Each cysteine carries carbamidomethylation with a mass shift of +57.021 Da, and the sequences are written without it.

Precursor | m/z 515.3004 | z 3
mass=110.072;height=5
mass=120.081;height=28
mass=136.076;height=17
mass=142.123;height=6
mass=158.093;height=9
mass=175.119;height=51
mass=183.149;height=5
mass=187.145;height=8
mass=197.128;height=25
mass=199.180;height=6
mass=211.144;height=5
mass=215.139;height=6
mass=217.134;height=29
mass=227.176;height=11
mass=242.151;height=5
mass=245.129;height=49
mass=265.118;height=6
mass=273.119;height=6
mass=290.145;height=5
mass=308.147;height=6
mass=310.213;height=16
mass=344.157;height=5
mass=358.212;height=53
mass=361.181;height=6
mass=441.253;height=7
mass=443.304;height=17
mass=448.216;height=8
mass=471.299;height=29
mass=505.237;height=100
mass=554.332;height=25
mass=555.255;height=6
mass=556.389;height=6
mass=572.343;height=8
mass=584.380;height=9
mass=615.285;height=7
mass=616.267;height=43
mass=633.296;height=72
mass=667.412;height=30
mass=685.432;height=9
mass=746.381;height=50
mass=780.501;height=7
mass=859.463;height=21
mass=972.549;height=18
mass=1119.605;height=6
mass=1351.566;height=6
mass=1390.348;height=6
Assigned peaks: F immonium = 120.081, y1-NH3 = 158.093, y1 = 175.119, internal LP-CO = 183.149, a2 = 187.145, b2-H2O = 197.128, internal LL-CO = 199.180, internal LP = 211.144, b2 = 215.139, internal PF-CO = 217.134, internal LL = 227.176, internal LQ = 242.151, internal PF = 245.129, y2-NH3 = 273.119, y2 = 290.145, y6-H2O²⁺ = 308.147, b3-H2O = 310.213, y3-NH3 = 344.157, internal LPF = 358.212, y3 = 361.181, y4 = 448.216, internal LPFL = 471.299, y5 = 505.237, b5-H2O = 554.332, b5 = 572.343, internal PFLLL = 584.380, y6-H2O = 615.285, y6-NH3 = 616.267, y6 = 633.296, b6-H2O = 667.412, b6 = 685.432, y7 = 746.381, b7-H2O = 780.501, y8 = 859.463, y9 = 972.549
Candidates, best first:
1. LTLPFLLLQGSADR - 0.99
Monoisotopic mass: 1542.8770 Da
Precursor error: +1.5 ppm
Explained intensity: 90%
Cleavages seen: 10 of 13
Protein match: Monoglyceride lipase (Mgll, O35678)
Species: Mus musculus
Neutral mass: 1542.879 Da

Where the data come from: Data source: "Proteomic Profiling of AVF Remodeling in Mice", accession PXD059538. Material from Mus musculus was analysed. Conditions of this sample: material: inferior vena cava tissue; time: postoperative day 7. Enzymatic digestion was performed using trypsin. Spectrometer: Q Exactive HF.